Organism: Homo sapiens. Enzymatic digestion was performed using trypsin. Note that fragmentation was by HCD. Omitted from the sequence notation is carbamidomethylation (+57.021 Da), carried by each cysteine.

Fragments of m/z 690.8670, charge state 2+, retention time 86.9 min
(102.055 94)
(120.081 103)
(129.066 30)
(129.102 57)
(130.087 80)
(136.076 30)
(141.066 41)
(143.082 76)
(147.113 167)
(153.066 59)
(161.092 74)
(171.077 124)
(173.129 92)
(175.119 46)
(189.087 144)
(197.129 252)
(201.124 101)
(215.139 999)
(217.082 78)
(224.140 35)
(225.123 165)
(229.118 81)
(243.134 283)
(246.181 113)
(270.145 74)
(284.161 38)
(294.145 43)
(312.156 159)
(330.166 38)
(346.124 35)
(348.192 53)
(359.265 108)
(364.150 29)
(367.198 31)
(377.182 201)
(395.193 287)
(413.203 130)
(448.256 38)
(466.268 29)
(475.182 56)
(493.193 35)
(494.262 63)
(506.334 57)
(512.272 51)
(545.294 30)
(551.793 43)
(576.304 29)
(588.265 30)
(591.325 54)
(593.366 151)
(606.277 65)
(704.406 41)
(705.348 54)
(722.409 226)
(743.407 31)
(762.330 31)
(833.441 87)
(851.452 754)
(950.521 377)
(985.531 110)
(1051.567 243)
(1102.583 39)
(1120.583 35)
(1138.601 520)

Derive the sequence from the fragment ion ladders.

The precursor at m/z 690.8670, charge 2+, has a neutral mass of 1379.719 Da.

y ions, from the C-terminus, starting at water plus a proton (19.018):
y1 147.113: +128.095 = K
y2 246.181: +99.068 = V
y3 359.265: +113.084 = L/I
y4 506.334: +147.069 = F
y5 593.366: +87.032 = S
y6 722.409: +129.043 = E
y7 851.452: +129.043 = maybe E
y8 950.521: +99.069 = V
y9 1051.567: +101.046 = T
y10 1138.601: +87.034 = S
Spacing between the final y ion and MH+: 242.13 = tentatively E + L/I, or K + N, order unknown

With a proton (1.007) as the starting point, the b ladder from the N-terminus reads:
b2 243.134: +242.127 = tentatively E + L/I, or K + N, order unknown
b3 330.166: +87.032 = S

These steps get as far as (242.127 Da)STV(129.043 Da)ESFLVK, leaving the gaps open. L stands for leucine or isoleucine, which have the same mass.

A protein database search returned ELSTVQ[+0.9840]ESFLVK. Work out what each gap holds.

EL weighs 242.127, for the gap of 242.127.
Q[+0.9840] weighs 129.043, for the gap of 129.043.
The peptide's calculated mass is 1379.718 Da.

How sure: 0.99
Marked peaks: 147.113 y1; 246.181 y2; 359.265 y3; 506.334 y4; 593.366 y5; 722.409 y6; 851.452 y7; 950.521 y8; 1051.567 y9; 1138.601 y10; 243.134 b2; 330.166 b3; 129.102 y1-H2O; 130.087 y1-NH3; 833.441 y7-H2O; 1120.583 y10-H2O; 225.123 b2-H2O; 312.156 b3-H2O; 413.203 b4-H2O; 512.272 b5-H2O; 102.055 a1; 215.139 a2; 161.092 internal ST-CO; 171.077 internal ST-H2O; 173.129 internal LS-CO; 189.087 internal ST; 201.124 internal LS; 217.082 internal ES; 229.118 internal VQ[+0.9840]; 346.124 internal Q[+0.9840]ES; 348.192 internal SFL; 364.150 internal ESF; 493.193 internal Q[+0.9840]ESF; 120.081 immonium F